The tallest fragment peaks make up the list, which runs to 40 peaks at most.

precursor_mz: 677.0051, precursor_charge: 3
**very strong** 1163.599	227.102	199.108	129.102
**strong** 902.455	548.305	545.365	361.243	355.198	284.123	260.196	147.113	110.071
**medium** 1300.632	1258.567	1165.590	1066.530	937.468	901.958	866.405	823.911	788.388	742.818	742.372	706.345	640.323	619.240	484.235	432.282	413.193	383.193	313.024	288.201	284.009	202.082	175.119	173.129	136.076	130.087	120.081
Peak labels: 199.108: a2, 227.102: b2, 1163.599: y10, 129.102: y1-H2O, 110.071: imm(H), 284.123: b3, 147.113: y1, 355.198: a4, 545.365: y5, 902.455: y16++ isotope, 260.196: y2, 361.243: y3, 120.081: imm(F), 136.076: imm(Y), 901.958: y16++, 866.405: b8, 1066.530: y9, 130.087: y1-NH3, 1300.632: y11, 432.282: y4, 383.193: b4, 706.345: y12-NH3++, 823.911: y14++, 788.388: y13++, 413.193: int(FQH), 742.818: b13++
Suggested sequence: PEGVAFQHPENYDLATLK - 0.99
Chemical formula: C92H137N23O29; Calculated monoisotopic mass: 2027.9953 Da; Precursor mass error: -0.9 ppm; Explained intensity: 78%; Neutral mass: 2027.993 Da; Residues the ladder does not order: P1-E2, F6-Q7, E10-D13

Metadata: Species sampled: Homo sapiens. Tandem mass spectra were obtained by HCD.